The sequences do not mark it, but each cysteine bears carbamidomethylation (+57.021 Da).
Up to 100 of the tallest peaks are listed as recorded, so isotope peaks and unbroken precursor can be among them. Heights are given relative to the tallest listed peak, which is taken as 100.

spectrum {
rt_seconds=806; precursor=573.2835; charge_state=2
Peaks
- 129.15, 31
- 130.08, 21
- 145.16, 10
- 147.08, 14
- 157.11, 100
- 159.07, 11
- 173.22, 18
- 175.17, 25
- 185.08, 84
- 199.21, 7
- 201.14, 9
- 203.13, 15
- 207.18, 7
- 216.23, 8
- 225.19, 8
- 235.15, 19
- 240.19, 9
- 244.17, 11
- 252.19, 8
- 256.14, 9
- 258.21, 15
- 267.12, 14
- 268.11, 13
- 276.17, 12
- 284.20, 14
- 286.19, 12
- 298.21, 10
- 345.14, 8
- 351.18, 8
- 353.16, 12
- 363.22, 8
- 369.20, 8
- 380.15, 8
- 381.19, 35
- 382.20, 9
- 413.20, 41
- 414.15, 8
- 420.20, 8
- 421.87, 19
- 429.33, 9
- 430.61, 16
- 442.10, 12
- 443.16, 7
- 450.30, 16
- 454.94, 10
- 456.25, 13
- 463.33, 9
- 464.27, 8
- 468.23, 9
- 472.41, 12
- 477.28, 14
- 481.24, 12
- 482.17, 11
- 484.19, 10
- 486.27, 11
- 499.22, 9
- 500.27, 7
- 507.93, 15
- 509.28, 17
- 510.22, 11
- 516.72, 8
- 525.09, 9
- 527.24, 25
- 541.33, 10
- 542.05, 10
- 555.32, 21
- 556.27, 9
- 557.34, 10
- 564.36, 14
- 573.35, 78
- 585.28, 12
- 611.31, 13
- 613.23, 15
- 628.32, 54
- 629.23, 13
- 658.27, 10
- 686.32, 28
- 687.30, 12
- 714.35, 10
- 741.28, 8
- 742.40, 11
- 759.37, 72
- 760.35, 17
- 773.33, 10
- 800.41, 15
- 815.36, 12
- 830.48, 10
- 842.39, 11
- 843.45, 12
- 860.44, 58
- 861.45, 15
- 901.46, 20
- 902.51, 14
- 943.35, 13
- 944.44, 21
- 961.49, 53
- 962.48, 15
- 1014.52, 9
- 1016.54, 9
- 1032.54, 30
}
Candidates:
* LATTMTNHEK | 0.99
Calculated mass: 1144.5547 Da
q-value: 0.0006
Protein match: Broad substrate specificity ATP-binding cassette transporter ABCG2 (ABCG2, Q9UNQ0)
Residues: 148-157
Protein's organism: Homo sapiens
Observed mass: 1144.552 Da
Order not shown by the fragments: none
Identified fragments: 147.08 [y1], 276.17 [y2], 413.20 [y3], 527.24 [y4], 628.32 [y5], 759.37 [y6], 860.44 [y7], 961.49 [y8], 1032.54 [y9], 185.08 [b2], 286.19 [b3], 129.15 [y1-H2O], 509.28 [y4-H2O], 611.31 [y5-NH3], 944.44 [y8-NH3], 1014.52 [y9-H2O], 369.20 [b4-H2O], 157.11 [a2], 258.21 [a3], 564.36 [parent-H2O^2+], 414.15 [y3 isotope], 629.23 [y5 isotope], 760.35 [y6 isotope], 861.45 [y7 isotope], 962.48 [y8 isotope]

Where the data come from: The material is from Homo sapiens. Experimental condition: run type: fraction series; strain: HCCLM3; material: cultured cells; health: hepatocellular carcinoma; medium: DMEM with 10% fetal bovine serum; extract: whole-cell lysate tryptic peptides, high-pH reversed-phase fractionated; fraction: 3. The digest was prepared with trypsin. Precursors were fragmented using HCD; instrument: Q Exactive HF. Fragment m/z values are accurate only to about 0.5.